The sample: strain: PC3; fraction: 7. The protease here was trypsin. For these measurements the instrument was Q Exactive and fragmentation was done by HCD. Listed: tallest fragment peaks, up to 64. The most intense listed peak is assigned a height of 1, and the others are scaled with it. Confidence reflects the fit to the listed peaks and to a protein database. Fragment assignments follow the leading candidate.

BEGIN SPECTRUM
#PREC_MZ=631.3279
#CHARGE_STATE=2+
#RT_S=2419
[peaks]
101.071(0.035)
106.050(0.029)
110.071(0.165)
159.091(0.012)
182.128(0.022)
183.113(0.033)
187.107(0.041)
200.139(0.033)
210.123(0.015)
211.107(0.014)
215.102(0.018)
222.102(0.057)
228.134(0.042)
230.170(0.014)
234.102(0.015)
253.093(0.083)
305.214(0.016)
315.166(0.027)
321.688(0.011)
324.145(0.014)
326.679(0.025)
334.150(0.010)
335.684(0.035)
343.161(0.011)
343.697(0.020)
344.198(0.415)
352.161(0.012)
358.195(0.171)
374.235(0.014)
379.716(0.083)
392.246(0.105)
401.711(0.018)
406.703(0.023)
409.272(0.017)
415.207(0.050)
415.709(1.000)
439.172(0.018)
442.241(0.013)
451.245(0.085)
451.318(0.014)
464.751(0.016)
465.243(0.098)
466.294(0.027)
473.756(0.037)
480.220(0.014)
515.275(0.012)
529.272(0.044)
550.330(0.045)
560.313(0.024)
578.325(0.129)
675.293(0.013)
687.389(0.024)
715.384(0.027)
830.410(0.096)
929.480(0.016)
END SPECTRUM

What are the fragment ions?
106.050 -> y(1) +S, 392.246 -> b(1) +(+304.21)-S, 578.325 -> b(2) +W, 715.384 -> b(3) +H, 830.410 -> b(4) +D, 415.709 -> b(4)^2, 929.480 -> b(5) +V, 465.243 -> b(5)^2, 529.272 -> b(6)^2 +Q, 187.107 -> y(2)-H2O, 315.166 -> y(3)-H2O, 560.313 -> b(2)-H2O, 406.703 -> b(4)-H2O^2, 550.330 -> a(2), 687.389 -> a(3), 200.139 -> int. VQ-CO, 215.102 -> int. DV, 228.134 -> int. VQ, 253.093 -> int. HD, 324.145 -> int. WH, 343.161 -> int. DVQ, 352.161 -> int. HDV, 439.172 -> int. WHD, 480.220 -> int. HDVQ, 101.071 -> Imm-Q, 110.071 -> Imm-H, 159.091 -> Imm-W, 305.214 -> intact tag

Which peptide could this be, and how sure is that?
(+304.21)-SWHDVQVS
Confidence: 99%

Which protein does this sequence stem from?
Tumor protein D54 (TPD52L2, O43399), residues 96 to 103.

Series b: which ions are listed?
b1, b2, b3, b4, b5 and b6.

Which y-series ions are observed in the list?
y1.

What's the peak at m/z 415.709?
For m/z 415.709, the assignment is b(4)^2: the first 4 residues (SWHD), charge 2+.